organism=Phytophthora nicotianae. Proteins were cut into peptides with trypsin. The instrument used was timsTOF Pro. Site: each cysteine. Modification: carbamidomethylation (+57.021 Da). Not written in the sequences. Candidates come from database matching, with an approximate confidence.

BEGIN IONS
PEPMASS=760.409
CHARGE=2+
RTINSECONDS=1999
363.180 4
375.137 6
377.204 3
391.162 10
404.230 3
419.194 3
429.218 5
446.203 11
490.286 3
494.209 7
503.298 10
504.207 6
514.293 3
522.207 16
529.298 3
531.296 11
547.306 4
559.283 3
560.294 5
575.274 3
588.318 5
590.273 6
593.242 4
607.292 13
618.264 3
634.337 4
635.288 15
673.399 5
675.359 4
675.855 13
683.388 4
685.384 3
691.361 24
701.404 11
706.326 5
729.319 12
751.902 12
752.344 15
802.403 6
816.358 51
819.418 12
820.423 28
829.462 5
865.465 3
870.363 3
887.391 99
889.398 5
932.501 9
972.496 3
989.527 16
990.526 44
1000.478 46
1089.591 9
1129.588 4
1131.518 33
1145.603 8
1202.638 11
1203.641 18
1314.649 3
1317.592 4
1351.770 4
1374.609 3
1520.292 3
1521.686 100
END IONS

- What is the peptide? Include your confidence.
  GLFGGVGLQGSGIMAR (very high)

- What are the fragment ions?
  377.204 y_3, 490.286 y_4, 503.298 a_6, 531.296 b_6, 547.306 y_5, 588.318 b_7, 634.337 y_6, 675.359 y_14++, 683.388 b_8-H2O, 691.361 y_7, 701.404 b_8, 751.902 p-NH3++, 819.418 y_8, 829.462 b_9, 932.501 y_9, 972.496 y_10-NH3, 989.527 y_10, 1202.638 y_13
Apparently also in the isolation window: FGGEMIASYFDER/2 at m/z 761.34, with 391.162 b_4, 419.194 y_3, 522.207 b_5, 635.288 b_6, 706.326 b_7, 816.358 y_6, 887.391 y_7, 1000.478 y_8, 1131.518 y_9, 1317.592 y_11, 1374.609 y_12